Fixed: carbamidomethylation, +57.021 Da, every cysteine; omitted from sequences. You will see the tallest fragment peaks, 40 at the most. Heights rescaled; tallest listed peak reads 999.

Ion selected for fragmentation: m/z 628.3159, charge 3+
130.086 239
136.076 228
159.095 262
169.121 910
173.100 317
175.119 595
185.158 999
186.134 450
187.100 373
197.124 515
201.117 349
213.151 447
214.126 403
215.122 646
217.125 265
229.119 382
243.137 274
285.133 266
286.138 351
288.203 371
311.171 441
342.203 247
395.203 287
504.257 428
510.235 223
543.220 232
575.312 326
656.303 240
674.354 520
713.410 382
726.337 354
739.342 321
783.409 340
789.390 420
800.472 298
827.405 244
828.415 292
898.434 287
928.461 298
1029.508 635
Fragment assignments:
- 175.12: y1 +R
- 288.20: y2 +I
- 575.31: y5 +TGE
- 783.41: y7 +AH
- 898.43: y8 +D
Assignment: AEPVNVFDIDAHTGEIR, 90%
Modifications: none | Calculated mass: 1881.9221 Da | Precursor mass error: +2.0 ppm | Explained intensity: 12% | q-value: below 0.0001 | Taxon: Mus musculus | Neutral mass: 1881.926 Da
Probably mixed in: IVEIVDAITTTAQSHQR/3 at m/z 628.01, with b3 342.20, y7 827.41, y8 928.46, y9 1029.51

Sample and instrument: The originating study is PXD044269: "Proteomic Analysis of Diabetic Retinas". Source organism: Mus musculus. The study asks how diabetes changes the retinal proteome and O-glycoproteome in mice. Retinas from streptozotocin-induced diabetic and vehicle-treated control mice were taken 12 weeks after injection and analysed by global GeLC-MS/MS proteomics, with a separate O-glycan enriched workflow. The sample: strain: C57BL/6J; material: retina; extract: global proteome (no glycan enrichment). Enzyme: trypsin. The spectra were recorded on LTQ Orbitrap Velos.